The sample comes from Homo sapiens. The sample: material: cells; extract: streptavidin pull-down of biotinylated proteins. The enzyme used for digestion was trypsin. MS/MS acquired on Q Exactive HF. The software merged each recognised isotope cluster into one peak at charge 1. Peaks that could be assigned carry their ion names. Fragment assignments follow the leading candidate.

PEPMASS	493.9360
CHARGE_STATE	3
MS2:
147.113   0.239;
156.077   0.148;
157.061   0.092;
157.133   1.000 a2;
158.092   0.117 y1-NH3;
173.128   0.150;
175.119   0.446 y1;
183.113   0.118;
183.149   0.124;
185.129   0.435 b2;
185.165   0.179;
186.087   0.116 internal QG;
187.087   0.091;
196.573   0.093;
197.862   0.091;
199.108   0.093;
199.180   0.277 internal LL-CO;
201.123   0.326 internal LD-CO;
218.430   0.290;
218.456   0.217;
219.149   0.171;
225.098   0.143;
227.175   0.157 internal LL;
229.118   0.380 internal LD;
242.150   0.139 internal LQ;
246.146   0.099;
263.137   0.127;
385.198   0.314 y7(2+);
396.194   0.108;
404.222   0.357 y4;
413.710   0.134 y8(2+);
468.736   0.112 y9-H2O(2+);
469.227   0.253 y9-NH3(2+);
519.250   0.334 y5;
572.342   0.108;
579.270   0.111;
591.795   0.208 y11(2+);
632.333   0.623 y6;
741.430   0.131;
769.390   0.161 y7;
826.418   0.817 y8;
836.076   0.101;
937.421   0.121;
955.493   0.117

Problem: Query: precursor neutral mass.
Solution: 1478.786 Da = 3 × (m/z − 1.00728).

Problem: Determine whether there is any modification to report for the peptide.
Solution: No, none to report.

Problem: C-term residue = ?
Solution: It is arginine (R).

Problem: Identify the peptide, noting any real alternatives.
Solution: ALLDLQGHLDAASR
ID confidence: near certain, 99%

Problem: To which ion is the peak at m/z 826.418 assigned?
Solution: The peak at m/z 826.418 belongs to y8, i.e. the last 8 residues (GHLDAASR), charge 1+.